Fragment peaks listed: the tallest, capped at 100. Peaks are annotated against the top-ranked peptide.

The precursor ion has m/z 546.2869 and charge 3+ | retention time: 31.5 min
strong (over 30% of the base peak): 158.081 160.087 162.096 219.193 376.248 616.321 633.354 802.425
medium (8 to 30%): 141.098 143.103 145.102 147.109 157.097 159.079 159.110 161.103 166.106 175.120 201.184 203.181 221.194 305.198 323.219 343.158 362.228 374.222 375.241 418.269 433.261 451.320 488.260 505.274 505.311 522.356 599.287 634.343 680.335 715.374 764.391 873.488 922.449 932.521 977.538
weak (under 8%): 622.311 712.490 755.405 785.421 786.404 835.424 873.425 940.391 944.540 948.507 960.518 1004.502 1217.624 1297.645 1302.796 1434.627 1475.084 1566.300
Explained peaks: 175.120 y1 +R, 374.222 y3 +AQ, 488.260 y4 +N, 616.321 y5 +Q, 715.374 y6 +V, 802.425 y7 +S, 1004.502 y9 +MA, 376.248 b1 +(itraq8)-A, 633.354 b3 +EQ, 764.391 b4 +M, 835.424 b5 +A, 922.449 b6 +S, 599.287 y5-NH3
Top hit: (itraq8)-AEQMASVQNAQR
Posterior probability: 90%
Other possibilities: none in contention
Chemical formula: C59[13C]7H113N22[15N]O23S | Calculated mass: 1635.8306 Da | Mass error: +5.1 ppm | Explained intensity: 32% | Backbone bonds with an ion: 9 of 11 | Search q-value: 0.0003 | Neutral mass: 1635.839 Da | Residues whose order the peaks leave open: E2-Q3, A10-Q11

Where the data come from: The sample material stems from Homo sapiens. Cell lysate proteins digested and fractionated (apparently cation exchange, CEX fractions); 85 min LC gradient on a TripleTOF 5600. Enzyme used for proteolysis: trypsin. The data come from TripleTOF 5600.